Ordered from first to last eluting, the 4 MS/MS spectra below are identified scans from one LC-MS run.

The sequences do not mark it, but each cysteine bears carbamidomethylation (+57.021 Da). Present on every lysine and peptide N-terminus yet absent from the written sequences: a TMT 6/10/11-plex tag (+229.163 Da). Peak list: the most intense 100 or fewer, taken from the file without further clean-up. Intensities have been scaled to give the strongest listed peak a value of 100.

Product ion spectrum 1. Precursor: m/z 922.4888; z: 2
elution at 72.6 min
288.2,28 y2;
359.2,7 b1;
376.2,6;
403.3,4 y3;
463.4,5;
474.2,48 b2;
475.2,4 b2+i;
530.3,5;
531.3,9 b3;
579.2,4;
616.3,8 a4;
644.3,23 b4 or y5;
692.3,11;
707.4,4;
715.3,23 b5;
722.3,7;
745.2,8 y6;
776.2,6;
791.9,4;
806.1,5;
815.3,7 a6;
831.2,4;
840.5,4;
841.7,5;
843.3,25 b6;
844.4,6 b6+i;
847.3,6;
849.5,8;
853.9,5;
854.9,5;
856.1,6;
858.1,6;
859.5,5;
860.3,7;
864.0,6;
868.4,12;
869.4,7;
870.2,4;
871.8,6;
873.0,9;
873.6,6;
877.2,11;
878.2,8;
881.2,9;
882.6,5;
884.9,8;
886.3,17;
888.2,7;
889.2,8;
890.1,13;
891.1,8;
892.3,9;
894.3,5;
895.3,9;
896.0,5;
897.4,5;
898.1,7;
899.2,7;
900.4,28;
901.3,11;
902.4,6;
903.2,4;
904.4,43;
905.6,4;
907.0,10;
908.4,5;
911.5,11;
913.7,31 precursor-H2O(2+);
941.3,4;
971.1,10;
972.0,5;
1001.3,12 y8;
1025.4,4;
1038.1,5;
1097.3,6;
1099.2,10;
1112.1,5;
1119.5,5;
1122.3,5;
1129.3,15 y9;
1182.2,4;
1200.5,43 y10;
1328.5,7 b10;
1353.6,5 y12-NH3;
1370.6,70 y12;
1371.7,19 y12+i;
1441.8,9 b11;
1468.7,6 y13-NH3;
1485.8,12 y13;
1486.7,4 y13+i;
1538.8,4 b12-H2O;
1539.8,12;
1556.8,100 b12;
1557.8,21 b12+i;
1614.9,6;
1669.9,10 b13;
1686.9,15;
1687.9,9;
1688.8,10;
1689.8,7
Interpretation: EDGLAQQQTQLN[Deamidated]LR, 99%

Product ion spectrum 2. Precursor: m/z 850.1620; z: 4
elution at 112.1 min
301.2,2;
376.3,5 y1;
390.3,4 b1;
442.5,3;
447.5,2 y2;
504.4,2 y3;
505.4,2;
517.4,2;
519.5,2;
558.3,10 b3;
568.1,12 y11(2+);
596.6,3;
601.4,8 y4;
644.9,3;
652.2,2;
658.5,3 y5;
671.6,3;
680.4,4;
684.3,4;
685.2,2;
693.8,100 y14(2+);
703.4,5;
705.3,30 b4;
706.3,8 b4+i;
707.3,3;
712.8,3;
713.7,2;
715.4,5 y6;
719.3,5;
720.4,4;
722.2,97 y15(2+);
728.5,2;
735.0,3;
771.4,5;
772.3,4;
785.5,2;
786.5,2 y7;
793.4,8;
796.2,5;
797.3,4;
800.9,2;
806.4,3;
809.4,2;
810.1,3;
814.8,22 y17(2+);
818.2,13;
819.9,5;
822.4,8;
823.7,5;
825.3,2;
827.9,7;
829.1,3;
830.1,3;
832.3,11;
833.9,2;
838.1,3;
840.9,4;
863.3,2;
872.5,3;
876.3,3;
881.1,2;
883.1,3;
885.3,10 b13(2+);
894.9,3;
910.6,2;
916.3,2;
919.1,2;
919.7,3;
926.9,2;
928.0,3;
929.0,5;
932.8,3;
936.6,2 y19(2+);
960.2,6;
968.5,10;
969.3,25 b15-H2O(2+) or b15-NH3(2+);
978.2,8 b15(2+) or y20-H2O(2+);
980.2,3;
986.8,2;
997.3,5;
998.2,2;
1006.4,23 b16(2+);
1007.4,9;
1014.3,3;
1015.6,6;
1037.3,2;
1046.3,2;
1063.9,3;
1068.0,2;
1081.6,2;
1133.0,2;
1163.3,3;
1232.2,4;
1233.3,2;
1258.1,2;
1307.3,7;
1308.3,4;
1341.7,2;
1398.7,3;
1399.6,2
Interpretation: CPAFPNSCTCTQDSVGPPGPPGPAGGPGAK via the M+1 peak, 98%

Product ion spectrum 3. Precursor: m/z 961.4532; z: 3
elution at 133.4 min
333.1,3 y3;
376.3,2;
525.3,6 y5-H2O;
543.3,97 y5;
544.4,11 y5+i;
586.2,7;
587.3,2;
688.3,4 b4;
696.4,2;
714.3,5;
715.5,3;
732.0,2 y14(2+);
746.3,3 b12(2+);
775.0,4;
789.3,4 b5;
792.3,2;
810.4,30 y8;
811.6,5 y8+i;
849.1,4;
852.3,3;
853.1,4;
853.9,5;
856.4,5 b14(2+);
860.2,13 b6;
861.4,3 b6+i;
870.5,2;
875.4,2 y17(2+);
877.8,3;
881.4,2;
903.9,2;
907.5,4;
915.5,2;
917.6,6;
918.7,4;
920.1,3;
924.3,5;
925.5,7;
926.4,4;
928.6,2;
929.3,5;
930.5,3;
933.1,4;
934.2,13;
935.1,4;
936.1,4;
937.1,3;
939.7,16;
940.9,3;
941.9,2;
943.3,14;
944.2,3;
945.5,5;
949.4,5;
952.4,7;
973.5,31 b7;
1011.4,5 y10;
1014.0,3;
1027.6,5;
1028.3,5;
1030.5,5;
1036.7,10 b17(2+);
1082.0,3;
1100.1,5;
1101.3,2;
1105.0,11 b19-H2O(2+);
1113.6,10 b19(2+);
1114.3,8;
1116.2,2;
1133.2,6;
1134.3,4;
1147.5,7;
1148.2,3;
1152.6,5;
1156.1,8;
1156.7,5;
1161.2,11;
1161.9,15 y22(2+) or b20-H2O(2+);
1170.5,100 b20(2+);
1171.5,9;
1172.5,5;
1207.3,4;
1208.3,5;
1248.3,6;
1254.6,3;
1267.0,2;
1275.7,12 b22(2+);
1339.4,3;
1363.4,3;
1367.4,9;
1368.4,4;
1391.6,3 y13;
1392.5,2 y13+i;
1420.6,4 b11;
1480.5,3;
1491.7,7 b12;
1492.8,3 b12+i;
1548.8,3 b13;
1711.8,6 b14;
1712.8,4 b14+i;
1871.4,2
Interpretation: WSGQTAICDN[Deamidated]GAGYCSNPGIPIGTR, 95%

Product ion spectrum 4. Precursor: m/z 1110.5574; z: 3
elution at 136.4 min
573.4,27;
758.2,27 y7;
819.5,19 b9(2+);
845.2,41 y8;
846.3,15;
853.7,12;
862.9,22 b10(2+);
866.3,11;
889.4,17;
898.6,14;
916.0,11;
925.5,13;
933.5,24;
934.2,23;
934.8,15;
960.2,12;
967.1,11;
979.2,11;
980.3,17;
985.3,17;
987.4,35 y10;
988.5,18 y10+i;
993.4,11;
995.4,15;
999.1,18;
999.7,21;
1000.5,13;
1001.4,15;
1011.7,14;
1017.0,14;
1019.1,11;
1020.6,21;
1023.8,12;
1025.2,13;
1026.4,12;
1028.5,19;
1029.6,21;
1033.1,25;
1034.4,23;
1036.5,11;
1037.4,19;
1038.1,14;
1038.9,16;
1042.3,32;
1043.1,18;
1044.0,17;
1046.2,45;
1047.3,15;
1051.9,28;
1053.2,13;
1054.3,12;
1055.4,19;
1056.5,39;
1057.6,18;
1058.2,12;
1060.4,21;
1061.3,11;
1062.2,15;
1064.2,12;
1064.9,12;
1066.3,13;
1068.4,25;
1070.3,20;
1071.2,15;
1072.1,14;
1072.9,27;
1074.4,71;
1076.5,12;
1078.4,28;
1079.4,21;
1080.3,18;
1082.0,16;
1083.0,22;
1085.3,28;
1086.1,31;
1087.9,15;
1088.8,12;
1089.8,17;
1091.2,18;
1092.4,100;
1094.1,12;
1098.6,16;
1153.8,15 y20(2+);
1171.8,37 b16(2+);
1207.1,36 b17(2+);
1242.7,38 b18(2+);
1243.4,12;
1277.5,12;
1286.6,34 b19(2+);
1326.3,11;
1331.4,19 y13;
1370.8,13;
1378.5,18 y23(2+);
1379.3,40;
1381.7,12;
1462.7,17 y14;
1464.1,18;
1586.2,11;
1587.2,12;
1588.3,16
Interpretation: DLDTWYKEQSAAMSQEAASPATVQSR via the M+1 peak, 90%

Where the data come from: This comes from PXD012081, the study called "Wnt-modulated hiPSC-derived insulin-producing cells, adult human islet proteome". The analysed material came from Homo sapiens. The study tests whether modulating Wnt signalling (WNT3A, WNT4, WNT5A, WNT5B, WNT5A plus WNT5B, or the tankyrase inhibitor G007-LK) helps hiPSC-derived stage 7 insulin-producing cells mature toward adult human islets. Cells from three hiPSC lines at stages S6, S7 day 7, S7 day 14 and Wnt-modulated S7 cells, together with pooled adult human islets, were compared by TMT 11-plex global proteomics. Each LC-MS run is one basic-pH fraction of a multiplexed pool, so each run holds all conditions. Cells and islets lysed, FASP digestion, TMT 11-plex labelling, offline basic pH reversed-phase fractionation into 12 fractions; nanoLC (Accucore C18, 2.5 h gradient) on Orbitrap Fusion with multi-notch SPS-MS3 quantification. Sample details: run type: fraction series; material: hiPSC-derived pancreatic endocrine cells and adult pancreatic islets (mixed in TMT pool); extract: basic pH reversed-phase peptide fraction. The peptides result from digestion with trypsin. How were the spectra acquired? On Orbitrap Fusion, using CID. MS2 resolution: low (0.5 m/z tolerance).